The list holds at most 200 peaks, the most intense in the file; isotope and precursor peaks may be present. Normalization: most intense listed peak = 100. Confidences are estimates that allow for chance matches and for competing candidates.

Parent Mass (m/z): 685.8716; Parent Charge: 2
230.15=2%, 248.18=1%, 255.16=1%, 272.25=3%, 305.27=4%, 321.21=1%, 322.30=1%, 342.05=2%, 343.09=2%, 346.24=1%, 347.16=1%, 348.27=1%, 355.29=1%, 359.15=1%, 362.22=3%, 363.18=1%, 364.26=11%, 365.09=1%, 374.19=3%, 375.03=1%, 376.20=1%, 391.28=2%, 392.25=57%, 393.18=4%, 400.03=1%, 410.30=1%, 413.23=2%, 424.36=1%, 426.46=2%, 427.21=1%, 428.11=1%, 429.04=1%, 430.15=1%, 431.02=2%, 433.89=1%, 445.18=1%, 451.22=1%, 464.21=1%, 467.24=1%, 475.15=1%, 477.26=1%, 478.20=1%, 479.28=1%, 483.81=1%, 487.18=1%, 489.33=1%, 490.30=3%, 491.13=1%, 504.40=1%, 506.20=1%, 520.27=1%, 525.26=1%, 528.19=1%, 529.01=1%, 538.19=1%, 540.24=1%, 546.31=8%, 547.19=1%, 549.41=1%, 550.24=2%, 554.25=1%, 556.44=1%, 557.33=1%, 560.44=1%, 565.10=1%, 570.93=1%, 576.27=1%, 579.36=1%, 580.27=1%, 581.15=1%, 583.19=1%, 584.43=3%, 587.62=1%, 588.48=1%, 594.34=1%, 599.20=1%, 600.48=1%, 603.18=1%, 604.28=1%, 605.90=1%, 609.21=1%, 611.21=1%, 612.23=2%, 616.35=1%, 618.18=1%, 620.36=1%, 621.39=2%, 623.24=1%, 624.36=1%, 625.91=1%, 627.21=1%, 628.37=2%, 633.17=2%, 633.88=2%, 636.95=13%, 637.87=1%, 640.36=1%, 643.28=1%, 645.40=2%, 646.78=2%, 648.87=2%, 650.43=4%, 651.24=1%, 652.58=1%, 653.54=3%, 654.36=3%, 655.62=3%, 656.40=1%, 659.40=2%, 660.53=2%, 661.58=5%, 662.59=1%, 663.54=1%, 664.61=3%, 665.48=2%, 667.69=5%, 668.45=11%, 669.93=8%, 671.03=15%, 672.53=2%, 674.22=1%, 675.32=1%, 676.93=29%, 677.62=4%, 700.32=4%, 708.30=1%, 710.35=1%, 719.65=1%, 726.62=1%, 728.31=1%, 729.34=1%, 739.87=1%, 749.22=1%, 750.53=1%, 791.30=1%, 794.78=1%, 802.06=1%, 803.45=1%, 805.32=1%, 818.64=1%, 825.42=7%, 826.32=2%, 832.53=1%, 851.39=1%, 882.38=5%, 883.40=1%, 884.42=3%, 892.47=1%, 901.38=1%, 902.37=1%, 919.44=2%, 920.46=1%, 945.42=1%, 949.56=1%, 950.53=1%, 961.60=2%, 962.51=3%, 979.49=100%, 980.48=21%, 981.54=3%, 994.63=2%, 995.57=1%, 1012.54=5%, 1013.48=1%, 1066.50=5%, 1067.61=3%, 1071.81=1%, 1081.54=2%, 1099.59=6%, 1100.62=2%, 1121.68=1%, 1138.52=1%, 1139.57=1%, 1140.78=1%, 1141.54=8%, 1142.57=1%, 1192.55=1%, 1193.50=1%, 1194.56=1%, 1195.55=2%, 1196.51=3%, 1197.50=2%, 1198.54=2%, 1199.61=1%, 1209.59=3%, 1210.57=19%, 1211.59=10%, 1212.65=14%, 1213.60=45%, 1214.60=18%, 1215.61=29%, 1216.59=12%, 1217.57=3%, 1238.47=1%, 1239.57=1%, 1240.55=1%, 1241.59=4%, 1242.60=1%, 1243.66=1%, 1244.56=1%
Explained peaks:
272.25  y2+ +PR
825.42  y8+
882.38  y9+ +G
979.49  y10+ +P
490.30  y10++
392.25  b1+ +(tmtpro)-S
546.31  b3+ +PG
700.32  b5+ +PG
884.42  b7+ +PS
1012.54  b8+ +Q
1099.59  b9+ +S
1196.51  b10+ +P
962.51  y10-NH3+
1081.54  b9-H2O+
364.26  a1+
676.93  precursor-H2O++
393.18  b1+ M+1
547.19  b3+ M+1
826.32  y8+ M+1
883.40  y9+ M+1
980.48  y10+ M+1
1013.48  b8+ M+1
1100.62  b9+ M+1
1197.50  b10+ M+1
Match: (tmtpro)-SPGPGPSQSPR
Certainty: 0.99
PTMs: a TMTpro tag on the N-terminus | Calculated monoisotopic mass: 1369.7275 Da | Precursor mass error: +0.9 ppm | Bonds covered: 8 of 10 | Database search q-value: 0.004 | From protein: Calmodulin-regulated spectrin-associated protein 3 (CAMSAP3, Q9P1Y5) | Organism: Homo sapiens | Residues whose order the peaks leave open: P4-G5, P6-S7

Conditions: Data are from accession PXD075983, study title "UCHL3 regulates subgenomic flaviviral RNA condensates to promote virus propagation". The sample comes from Homo sapiens. The sample: strain: HEK293; material: streptavidin pulldown of cell lysate; extract: biotinylated proteins (BASU proximity labelling, streptavidin enrichment); mixed conditions: ZIKV sfRNA-BoxB or control RNA motif, Zika virus or mock infection. Protein cleavage by trypsin. Run on Q Exactive HF, fragmented with CID. Fragments were measured at unit resolution, so match them within 0.5 m/z.